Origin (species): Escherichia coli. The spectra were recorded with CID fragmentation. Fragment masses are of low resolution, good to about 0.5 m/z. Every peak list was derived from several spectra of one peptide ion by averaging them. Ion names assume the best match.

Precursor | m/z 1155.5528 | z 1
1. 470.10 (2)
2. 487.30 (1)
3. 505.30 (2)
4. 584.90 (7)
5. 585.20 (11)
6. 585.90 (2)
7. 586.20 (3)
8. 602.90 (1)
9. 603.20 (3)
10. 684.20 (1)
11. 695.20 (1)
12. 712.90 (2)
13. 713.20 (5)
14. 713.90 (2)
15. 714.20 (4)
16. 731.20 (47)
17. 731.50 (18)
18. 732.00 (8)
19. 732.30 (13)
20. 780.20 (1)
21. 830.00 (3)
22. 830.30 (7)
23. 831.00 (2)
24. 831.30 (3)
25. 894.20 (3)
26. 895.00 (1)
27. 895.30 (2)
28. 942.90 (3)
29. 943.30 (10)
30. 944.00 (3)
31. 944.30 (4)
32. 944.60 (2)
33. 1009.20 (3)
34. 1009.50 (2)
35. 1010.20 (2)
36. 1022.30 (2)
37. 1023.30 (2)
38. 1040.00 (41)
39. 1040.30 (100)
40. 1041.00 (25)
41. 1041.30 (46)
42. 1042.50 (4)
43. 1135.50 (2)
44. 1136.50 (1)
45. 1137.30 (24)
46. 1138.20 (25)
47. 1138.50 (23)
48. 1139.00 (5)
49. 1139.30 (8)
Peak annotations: 731.20 y6+; 943.30 y8+; 1040.30 y9+; 1137.30 precursor-H2O+
What it could be: {"DPLVPEENDK": "99%"}
Modified residues: none
Backbone bonds with an ion: 3 of 9
Stretches of unproven order: L3-V4, P5-K10